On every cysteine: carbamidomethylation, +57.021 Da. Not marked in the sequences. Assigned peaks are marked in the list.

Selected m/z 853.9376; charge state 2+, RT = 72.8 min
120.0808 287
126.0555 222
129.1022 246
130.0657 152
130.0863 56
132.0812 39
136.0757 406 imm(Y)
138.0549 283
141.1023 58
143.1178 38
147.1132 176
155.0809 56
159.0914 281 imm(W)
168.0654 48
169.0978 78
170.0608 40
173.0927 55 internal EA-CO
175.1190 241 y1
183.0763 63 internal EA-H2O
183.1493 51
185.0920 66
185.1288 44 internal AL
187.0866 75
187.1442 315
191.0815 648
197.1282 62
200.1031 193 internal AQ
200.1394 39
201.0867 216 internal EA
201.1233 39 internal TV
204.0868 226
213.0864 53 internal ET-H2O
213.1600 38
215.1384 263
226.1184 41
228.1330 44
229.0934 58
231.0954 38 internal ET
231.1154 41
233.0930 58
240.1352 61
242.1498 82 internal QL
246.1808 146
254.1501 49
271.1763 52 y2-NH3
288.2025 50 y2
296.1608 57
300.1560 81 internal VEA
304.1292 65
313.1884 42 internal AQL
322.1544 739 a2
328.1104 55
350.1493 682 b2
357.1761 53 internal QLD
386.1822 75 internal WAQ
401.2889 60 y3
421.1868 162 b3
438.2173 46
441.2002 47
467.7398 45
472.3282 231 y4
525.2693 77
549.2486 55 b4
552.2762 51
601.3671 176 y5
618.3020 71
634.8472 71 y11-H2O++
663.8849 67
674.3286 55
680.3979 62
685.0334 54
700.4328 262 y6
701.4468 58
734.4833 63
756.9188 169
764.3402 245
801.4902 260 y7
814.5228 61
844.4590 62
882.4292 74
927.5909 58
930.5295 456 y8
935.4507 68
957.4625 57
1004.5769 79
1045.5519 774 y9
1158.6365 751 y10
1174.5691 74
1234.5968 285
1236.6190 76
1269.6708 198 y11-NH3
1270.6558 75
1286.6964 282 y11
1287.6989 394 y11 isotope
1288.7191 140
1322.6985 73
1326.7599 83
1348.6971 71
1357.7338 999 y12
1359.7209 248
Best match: YWAQLDETVEALLR
Match probability: 0.90
Other candidates: none close
Modifications: none | Monoisotopic mass: 1705.8675 Da | Matched intensity: 55% | Backbone bonds with an ion: 12 of 13 | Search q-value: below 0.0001 | Organism: Homo sapiens | Order taken from the database: Y1-W2

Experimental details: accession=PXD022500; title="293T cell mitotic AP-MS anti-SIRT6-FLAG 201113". Sampled organism(s): Homo sapiens. Recorded for this sample: strain: HEK293T; material: cells; treatment: paclitaxel (mitotic arrest); time: mitosis; medium: DMEM with 10% fetal bovine serum; extract: anti-FLAG immunoprecipitation, in-gel digest. Proteolysis: trypsin. Fragmentation was carried out by HCD, with Q Exactive HF as the instrument.